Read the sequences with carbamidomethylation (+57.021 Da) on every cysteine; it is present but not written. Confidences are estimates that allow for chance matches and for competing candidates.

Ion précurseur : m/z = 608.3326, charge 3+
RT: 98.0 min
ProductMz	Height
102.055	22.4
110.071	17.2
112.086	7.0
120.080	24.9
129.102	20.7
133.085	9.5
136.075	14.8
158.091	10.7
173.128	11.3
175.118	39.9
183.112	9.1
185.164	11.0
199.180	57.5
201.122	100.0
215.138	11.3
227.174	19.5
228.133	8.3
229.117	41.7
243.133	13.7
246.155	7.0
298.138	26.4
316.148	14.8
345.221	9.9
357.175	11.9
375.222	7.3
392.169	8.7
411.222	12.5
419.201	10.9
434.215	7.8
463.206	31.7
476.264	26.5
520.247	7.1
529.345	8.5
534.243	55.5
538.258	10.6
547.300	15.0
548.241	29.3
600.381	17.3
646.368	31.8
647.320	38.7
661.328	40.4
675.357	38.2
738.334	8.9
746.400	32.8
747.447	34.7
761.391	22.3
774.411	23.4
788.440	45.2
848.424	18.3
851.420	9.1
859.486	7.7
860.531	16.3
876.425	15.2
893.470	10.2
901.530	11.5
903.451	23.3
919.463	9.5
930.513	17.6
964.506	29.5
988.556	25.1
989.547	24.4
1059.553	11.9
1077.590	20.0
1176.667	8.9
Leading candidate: LIEALSHEAIVLAACGR (prob. 99%)
Modifications: only the fixed ones; Formula: C79H135N23O24S; Monoisotopic mass: 1821.9771 Da; Matched intensity: 33%; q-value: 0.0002; Protein match: Protein RCC2 (Rcc2, Q8BK67); Residues: 193-209; Protein's organism: Mus musculus; Observed mass: 1821.976 Da; Residues the ladder does not order: E3-H7, C15-G16
Explained peaks:
- 175.12: y1
- 392.17: y3
- 463.21: y4
- 534.24: y5
- 647.32: y6
- 746.40: y7
- 859.49: y8
- 930.51: y9
- 1059.55: y10
- 227.17: b2
- 893.47: b8
- 964.51: b9
- 1077.59: b10
- 1176.67: b11
- 158.09: y1-NH3
- 199.18: a2
- 102.06: immonium E
- 110.07: immonium H
- 112.09: immonium R-NH3

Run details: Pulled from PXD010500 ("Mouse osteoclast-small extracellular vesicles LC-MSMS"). The sample originates from Mus musculus. Sample conditions: strain: RAW264.7; material: small extracellular vesicles from maturing osteoclasts; treatment: RANKL 100 ng/mL and M-CSF 10 ng/mL; medium: alpha-MEM with 10% FBS; extract: 100,000 g pellet, tryptic digest. Digestion enzyme: trypsin. Which instrument? Q Exactive.